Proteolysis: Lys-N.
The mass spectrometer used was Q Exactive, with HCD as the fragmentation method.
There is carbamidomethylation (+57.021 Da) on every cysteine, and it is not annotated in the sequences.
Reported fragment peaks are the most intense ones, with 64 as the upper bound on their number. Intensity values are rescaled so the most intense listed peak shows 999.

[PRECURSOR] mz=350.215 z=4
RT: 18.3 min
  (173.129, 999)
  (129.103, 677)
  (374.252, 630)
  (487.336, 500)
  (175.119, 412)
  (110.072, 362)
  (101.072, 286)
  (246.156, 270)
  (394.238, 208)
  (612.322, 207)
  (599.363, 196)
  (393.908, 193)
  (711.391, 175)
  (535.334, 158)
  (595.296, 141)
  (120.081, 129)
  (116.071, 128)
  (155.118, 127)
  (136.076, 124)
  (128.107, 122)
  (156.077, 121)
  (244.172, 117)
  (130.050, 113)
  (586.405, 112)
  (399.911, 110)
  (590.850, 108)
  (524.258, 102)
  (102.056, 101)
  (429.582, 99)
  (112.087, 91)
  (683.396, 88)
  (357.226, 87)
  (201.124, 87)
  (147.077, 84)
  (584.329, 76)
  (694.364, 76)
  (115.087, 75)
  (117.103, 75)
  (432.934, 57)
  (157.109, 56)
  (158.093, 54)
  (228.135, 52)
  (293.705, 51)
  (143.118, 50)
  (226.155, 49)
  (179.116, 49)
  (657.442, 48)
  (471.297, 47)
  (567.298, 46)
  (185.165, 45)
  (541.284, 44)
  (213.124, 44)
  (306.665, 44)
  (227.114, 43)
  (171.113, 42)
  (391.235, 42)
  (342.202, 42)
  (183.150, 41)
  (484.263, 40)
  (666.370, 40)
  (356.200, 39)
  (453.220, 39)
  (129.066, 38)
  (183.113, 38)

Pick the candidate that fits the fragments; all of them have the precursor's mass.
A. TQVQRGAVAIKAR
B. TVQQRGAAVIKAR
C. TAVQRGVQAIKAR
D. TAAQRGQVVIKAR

Option B, TVQQRGAAVIKAR. A count of matched b and y ions gives 10 for A, 14 for B, 6 for C and 8 for D.

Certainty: very high
Explained peaks: 173.129 = a2, 374.252 = y3, 487.336 = y4, 175.119 = y1, 101.072 = imm Q, 246.156 = y2, 599.363 = y11++, 535.334 = y10++, 244.172 = y4++, 586.405 = y5, 399.911 = y11+++, 590.850 = y11-NH3++, 112.087 = imm R-NH3, 357.226 = y10+++, 201.124 = b2, 432.934 = y12+++, 157.109 = y1-H2O, 158.093 = y1-NH3, 228.135 = internal-VQ, 293.705 = y5++, 143.118 = internal-AV-CO, 179.116 = y3-NH3++, 657.442 = y6, 171.113 = internal-AV, 129.066 = internal-GA, 183.113 = b2-H2O